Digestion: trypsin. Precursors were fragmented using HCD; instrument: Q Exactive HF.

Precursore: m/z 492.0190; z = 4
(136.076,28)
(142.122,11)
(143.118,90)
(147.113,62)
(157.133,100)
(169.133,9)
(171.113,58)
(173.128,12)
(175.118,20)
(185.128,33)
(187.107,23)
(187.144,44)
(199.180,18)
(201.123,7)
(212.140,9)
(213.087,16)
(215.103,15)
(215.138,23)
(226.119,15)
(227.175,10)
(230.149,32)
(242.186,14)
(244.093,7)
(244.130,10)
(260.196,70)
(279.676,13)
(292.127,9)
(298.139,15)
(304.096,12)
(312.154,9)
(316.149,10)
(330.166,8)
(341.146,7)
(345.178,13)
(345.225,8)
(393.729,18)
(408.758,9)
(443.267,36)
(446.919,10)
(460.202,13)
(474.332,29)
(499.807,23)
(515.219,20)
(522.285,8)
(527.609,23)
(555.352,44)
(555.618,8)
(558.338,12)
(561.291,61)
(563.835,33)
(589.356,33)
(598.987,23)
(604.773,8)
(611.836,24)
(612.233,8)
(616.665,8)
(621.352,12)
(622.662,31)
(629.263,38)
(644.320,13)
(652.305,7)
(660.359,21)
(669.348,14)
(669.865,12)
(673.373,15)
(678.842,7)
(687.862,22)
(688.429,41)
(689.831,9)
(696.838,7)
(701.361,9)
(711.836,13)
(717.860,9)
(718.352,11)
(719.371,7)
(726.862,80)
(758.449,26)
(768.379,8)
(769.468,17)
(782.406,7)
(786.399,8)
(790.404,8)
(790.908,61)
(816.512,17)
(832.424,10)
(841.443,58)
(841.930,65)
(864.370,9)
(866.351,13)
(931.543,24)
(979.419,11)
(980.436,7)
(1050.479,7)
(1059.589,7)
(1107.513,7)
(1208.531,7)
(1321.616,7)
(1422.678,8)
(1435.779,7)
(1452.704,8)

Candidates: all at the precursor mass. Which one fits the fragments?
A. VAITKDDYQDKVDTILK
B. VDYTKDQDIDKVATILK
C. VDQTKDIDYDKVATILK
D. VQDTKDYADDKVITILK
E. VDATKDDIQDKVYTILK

Option A. Tally of matched b and y ions: 21 for A, 8 for B, 7 for C, 7 for D and 6 for E.

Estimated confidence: very high
Explained peaks: [(136.076, "Imm-Y"), (143.118, "a2"), (147.113, "y1"), (157.133, "int AI-CO"), (171.113, "b2"), (185.128, "int AI"), (187.107, "int VD-CO"), (187.144, "y3++"), (199.180, "int IL-CO"), (212.140, "int TK-H2O"), (215.103, "int VD"), (215.138, "int IT"), (227.175, "int IL"), (230.149, "int TK"), (242.186, "y2-H2O"), (244.093, "int QD"), (244.130, "int KD"), (260.196, "y2"), (292.127, "int YQ"), (298.139, "int VDT-H2O"), (312.154, "int DTI-H2O"), (316.149, "int VDT"), (330.166, "int DTI"), (345.178, "int TKD"), (408.758, "y7++"), (460.202, "int TKDD"), (474.332, "y4"), (527.609, "y13+++"), (561.291, "y14+++"), (589.356, "y5"), (598.987, "y15+++"), (611.836, "y10++"), (622.662, "y16+++"), (669.348, "y11++"), (688.429, "y6"), (717.860, "y12-H2O++"), (718.352, "y12-NH3++"), (726.862, "y12++"), (782.406, "y13-NH3++"), (790.908, "y13++"), (816.512, "y7"), (832.424, "y14-H2O++"), (841.443, "y14++"), (931.543, "y8"), (1059.589, "y9"), (1452.704, "y12")]